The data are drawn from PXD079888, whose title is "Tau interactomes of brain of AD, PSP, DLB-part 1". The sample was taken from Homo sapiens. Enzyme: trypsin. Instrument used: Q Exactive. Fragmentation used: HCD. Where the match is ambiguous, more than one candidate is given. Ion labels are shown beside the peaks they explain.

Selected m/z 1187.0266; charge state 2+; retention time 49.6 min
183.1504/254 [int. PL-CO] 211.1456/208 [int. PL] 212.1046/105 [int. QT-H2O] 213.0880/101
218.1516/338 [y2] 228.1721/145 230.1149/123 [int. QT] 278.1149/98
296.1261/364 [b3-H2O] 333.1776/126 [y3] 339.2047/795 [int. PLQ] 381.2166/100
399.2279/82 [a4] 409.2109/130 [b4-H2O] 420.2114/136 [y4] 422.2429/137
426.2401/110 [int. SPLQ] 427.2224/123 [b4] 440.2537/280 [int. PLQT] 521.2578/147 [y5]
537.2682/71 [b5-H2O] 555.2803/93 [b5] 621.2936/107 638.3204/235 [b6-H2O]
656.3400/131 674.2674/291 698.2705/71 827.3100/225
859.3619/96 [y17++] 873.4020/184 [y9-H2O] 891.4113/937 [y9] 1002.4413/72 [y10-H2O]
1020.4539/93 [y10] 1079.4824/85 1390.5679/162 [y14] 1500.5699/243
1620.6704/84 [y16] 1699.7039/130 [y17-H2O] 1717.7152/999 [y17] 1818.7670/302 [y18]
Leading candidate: ESPLQTPTED(-h2o)GSEEPGSETSDAK - 65%; else ESPLQTPTEDGS(-h2o)EEPGSETSDAK - 20%; else ESPLQTPTEDGSE(-h2o)EPGSETSDAK - 5%
These differ only in where the modification sits.
Protein match: Microtubule-associated protein tau (MAPT, P10636)